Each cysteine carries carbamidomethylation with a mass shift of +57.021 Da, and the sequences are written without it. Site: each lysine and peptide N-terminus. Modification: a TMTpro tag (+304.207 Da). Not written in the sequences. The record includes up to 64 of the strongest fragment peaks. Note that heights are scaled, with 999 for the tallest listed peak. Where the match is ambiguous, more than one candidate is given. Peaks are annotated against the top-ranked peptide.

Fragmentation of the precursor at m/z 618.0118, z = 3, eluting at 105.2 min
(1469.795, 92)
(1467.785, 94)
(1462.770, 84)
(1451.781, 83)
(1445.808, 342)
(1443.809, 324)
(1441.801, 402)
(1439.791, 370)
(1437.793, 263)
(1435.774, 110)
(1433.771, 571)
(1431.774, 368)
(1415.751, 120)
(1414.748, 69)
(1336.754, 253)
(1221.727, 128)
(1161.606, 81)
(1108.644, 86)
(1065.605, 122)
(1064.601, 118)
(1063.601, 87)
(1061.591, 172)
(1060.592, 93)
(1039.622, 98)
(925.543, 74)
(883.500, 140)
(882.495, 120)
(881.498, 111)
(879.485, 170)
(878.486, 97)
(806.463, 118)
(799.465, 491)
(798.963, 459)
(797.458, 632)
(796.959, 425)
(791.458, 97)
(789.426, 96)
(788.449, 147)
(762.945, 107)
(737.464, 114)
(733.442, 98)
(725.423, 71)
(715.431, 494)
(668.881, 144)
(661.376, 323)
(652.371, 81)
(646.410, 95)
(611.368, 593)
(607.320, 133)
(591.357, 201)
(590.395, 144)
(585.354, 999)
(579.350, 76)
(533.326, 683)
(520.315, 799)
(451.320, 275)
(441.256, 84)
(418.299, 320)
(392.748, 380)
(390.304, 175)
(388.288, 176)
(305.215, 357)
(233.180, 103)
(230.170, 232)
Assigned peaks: y(1) +K (451.320), y(6) (1039.622), y(6) 2+ (520.315), b(1) +I (418.299), b(2) +D (533.326), b(3) +I (646.410), y(2)-NH3 (590.395), y(3)-NH3 (737.464), y(5)-NH3 (925.543), y(7)-H3PO4 (1108.644), y(8)-H3PO4 (1221.727), y(8)-H3PO4 2+ (611.368), y(9)-H3PO4 (1336.754), y(9)-H3PO4 2+ (668.881), b(4)-H3PO4 (715.431), b(9)-H3PO4 2+ (652.371), a(1) (390.304), prec-H3PO4 3+ (585.354), cleaved tag (305.215)
Proposed sequence: IDIS(ph)PSTFRK
Confidence: high, 99%
PTMs: phosphorylation on S4
Precursor mass error: -0.9 ppm
Matched intensity: 40%
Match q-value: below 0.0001
Protein's organism: Homo sapiens
Order not fixed by the main ion series: P5-R9

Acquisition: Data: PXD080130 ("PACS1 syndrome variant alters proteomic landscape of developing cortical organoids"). The specimen is from Homo sapiens. The sample: material: cortical organoids. Protein digestion was performed with trypsin. Which instrument and fragmentation? Orbitrap Fusion Lumos and HCD.